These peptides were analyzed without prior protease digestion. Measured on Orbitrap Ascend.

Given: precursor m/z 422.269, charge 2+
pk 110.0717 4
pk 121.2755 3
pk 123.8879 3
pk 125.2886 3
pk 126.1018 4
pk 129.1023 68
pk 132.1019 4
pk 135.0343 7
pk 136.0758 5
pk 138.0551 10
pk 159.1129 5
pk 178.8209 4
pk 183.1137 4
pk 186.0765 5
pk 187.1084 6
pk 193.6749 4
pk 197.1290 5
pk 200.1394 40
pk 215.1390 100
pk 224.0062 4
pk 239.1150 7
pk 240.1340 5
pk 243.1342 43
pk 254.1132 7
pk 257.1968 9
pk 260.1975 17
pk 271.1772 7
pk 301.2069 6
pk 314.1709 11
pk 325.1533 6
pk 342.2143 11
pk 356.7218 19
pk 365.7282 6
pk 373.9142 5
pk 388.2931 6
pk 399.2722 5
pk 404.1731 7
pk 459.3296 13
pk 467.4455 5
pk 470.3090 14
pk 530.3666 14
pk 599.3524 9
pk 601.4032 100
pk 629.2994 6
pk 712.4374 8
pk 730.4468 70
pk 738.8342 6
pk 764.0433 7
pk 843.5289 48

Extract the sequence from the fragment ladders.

For the precursor at m/z 422.269 in charge state 2+, the neutral mass is 842.523 Da.

Stepping through the y ions from the C-terminus, beginning from water plus a proton (19.018):
y1 132.1019: +113.0841 = L/I
y2 260.1975: +128.0956 = K
y3 388.2931: +128.0956 = K
y4 459.3296: +71.0365 = A
y5 530.3666: +71.0370 = A
y6 601.4032: +71.0366 = A
y7 730.4468: +129.0436 = E
What remains between the final y ion and the whole peptide (MH+)? 113.08 = L/I

Stepping through the b ions from the N-terminus, beginning from a proton (1.007):
b2 243.1342: +242.1269 = tentatively E + L/I, or K + N, order unknown
b3 314.1709: +71.0367 = A
b(n) 712.4374: +398.2665 = residues left unassigned
Subtract the last b ion from the whole peptide (MH+, less water): 113.08 = L/I

Matched to IEAAAKKL, 842.523 Da calc. These steps cannot tell L from I.

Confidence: very strong
Annotation:
215.1390: a2
601.4032: y6
730.4468: y7
843.5289: prec
243.1342: b2
200.1394: int. AK
356.7218: b7^2
260.1975: y2
530.3666: y5
459.3296: y4
342.2143: int. AAAK
314.1709: b3
257.1968: int. KK
712.4374: b7
271.1772: int. AAK
388.2931: y3
365.7282: y7^2
301.2069: y6^2
399.2722: int. AAKK
132.1019: y1